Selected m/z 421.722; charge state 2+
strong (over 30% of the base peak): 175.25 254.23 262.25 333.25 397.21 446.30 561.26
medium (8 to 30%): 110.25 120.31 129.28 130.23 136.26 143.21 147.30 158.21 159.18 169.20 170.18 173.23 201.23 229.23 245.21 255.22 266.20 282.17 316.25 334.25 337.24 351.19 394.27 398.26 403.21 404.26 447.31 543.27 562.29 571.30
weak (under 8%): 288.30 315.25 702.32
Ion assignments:
y3 333.25
y5 561.26
y4 446.30
y2 262.25
b4 397.21
a3 254.23
y1 175.25
b3 282.17
y5 13C 562.29
b2 169.20
y4 13C 447.31
b4 13C 398.26
y2-NH3 245.21
y3-NH3 316.25
y3-H2O 315.25
Peptide: (pyro)-QGIDLASR
ID confidence: 0.99
Modified residues: cyclisation to pyroglutamate on the N-terminus
Intensity explained: 60%
Source protein: Titin (TTN, Q8WZ42)
Order not shown by the fragments: Q1-G2

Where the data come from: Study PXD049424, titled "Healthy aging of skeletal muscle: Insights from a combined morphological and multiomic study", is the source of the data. Sample organism: Homo sapiens. The protein sample was treated with trypsin for digestion. The instrument in this experiment was Orbitrap Fusion Lumos; ions were fragmented by HCD. Expect fragment mass errors of up to 0.5 m/z.